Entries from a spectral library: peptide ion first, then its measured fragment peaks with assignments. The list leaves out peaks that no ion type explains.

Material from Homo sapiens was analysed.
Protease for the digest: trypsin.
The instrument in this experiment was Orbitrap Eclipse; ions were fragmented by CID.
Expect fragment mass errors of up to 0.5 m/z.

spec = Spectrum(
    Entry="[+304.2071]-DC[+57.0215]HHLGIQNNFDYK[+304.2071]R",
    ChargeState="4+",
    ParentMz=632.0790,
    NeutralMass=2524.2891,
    masses=[385.94, 420.28, 427.72, 484.40, 512.89, 580.39, 581.29, 603.78, 689.42, 695.14, 702.92, 717.33, 718.35, 751.38, 770.47, 779.98, 836.41, 905.08],
    heights=[13, 40, 64, 21, 9, 19, 4, 45, 9, 9, 38, 62, 14, 11, 11, 100, 93, 21],
    ion=["y3^2", "b1", "b4^2", "b5^2", "b6^2", "b2", "b2 M+1", "y12^3", "a3", "y8^2", "y14^3", "b3", "b3 M+1", "y9^2", "y3", "y10^2", "y11^2 or b4-H2O", "y12^2"]
)
Assignment confidence: very high

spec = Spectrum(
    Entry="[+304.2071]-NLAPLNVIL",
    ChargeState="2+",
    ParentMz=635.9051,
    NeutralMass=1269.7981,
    masses=[245.23, 603.38, 668.49, 813.56, 927.66, 1026.70],
    heights=[15, 100, 58, 8, 15, 62],
    ion=["y2", "b3", "y6", "b5", "b6", "b7"]
)
Assignment confidence: very high

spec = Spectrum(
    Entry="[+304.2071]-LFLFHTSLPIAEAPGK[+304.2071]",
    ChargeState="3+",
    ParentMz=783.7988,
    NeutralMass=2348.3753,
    masses=[451.33, 452.49, 490.30, 508.38, 544.12, 576.05, 600.66, 605.39, 606.38, 676.47, 680.73, 685.52, 737.62, 805.51, 806.48, 873.49, 1086.72, 1087.71, 1150.68, 1263.72, 1264.87],
    heights=[24, 6, 4, 4, 8, 10, 10, 84, 24, 11, 8, 10, 24, 6, 3, 100, 28, 17, 6, 10, 8],
    ion=["y1", "y1 M+1", "y2-H2O", "y2", "y8^2", "b7^2", "y9^2", "y3", "y3 M+1", "y4", "b9^2", "y11-H2O^2", "b10^2", "y5", "y5 M+1", "b13^2", "y8", "y8 M+1", "b7", "b8", "b8 M+1"]
)
Assignment confidence: very high